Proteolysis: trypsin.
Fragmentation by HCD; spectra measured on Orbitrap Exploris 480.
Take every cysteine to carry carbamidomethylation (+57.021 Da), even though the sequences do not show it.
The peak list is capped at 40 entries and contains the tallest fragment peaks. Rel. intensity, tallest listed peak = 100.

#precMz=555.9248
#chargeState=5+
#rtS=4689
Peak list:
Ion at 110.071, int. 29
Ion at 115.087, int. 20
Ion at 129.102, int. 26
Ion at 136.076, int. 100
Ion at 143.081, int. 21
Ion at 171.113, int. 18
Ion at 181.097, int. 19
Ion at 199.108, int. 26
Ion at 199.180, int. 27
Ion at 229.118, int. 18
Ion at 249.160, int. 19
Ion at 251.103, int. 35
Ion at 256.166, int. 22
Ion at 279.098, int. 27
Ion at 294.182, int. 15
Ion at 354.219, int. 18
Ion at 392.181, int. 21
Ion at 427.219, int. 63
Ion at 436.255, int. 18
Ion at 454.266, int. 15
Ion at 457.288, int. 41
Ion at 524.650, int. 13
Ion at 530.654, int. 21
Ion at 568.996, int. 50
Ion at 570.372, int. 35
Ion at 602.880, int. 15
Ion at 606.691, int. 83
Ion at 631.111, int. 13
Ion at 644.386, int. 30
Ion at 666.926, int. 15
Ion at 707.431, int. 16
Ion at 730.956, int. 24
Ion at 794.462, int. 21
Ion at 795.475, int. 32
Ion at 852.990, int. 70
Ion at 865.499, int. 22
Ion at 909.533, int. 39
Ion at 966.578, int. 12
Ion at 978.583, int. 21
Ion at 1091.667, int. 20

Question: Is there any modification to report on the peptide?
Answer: No, there is none to report.

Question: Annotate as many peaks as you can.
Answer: 136.08 is imm Y, 606.69 is y17+++, 852.99 is y16++, 427.22 is int(PTID), 569.00 is y16+++, 457.29 is y4, 909.53 is y17++, 251.10 is int(DY-CO), 570.37 is y5, 795.48 is y15++, 644.39 is y18+++, 110.07 is imm H, 279.10 is int(DY), 129.10 is y1-H2O, 199.11 is int(PT), 730.96 is y14++, 256.17 is b3, 865.50 is y8, 143.08 is b2, 978.58 is y9, 794.46 is y7, 530.65 is y15+++, 392.18 is int(IDY), 115.09 is a2, 1091.67 is y10, 181.10 is int(PT-H2O), 229.12 is int(ID), 436.26 is b5-H2O, 354.22 is y6++, 171.11 is int(LG), 707.43 is y6, 602.88 is y11++, 666.93 is y12++, 454.27 is b5

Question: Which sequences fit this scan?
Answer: AALPTIDYLIDEGAKIILASHLGRPK (high)